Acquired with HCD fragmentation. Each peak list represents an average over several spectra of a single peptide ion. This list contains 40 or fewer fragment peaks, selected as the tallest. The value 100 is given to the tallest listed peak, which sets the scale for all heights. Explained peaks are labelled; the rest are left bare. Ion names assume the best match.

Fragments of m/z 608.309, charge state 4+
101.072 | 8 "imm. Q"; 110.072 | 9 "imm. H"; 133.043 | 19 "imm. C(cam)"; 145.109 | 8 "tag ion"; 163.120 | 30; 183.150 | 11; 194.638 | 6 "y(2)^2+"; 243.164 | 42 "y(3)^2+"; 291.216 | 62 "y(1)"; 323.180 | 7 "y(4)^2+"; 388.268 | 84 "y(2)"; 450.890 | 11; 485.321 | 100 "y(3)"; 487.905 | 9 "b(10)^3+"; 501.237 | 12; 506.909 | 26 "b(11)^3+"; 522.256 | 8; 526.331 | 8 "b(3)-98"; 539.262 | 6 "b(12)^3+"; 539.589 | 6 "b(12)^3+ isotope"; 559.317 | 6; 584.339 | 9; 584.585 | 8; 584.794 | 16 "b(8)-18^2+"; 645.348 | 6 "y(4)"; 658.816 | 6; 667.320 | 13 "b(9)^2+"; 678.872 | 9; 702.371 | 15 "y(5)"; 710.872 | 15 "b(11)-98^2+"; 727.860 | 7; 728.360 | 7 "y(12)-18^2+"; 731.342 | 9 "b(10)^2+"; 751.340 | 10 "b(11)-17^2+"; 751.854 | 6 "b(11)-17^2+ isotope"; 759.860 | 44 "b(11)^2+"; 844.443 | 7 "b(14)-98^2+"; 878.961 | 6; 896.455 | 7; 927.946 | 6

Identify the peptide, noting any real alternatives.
{"[+144.1021]-RRS[+79.9663]PHVQTM[+15.9949]QGPLGC[+57.0215]PPK[+144.1021]": 0.85, "[+144.1021]-RRSPHVQT[+79.9663]M[+15.9949]QGPLGC[+57.0215]PPK[+144.1021]": 0.10}

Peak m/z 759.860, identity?
The ion observed at m/z 759.860 is b(11)^2+. It represents the first 11 residues (RRSPHVQTMQG), charge 2+.